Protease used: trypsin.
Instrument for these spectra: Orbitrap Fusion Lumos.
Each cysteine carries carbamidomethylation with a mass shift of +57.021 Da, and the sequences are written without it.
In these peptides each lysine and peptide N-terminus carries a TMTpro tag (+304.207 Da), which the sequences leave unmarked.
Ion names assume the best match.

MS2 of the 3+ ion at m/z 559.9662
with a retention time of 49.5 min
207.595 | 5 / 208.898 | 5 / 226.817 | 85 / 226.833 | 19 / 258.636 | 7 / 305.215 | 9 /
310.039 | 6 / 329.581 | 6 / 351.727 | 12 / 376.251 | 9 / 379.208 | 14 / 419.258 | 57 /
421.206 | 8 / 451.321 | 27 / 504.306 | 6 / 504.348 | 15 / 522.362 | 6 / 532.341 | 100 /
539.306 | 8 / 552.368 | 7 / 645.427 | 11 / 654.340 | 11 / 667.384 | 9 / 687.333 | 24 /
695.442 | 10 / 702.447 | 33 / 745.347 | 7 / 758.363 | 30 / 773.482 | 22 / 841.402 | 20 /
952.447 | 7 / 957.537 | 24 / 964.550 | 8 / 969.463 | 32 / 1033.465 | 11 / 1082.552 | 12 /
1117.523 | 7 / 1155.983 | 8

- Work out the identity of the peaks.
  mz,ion
258.636,y4++
305.215,intact tag
379.208,y3+
419.258,b1+
504.348,a2+
532.341,b2+
645.427,b3+
687.333,y6+
702.447,b4+
758.363,y7+
773.482,b5+
841.402,y8-CH4SO+
969.463,y10-CH4SO+
1033.465,y10+
1082.552,y11-CH4SO+

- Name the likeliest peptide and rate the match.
  1. NIIGAM[Oxidation]AGNHGFR, secure, 99%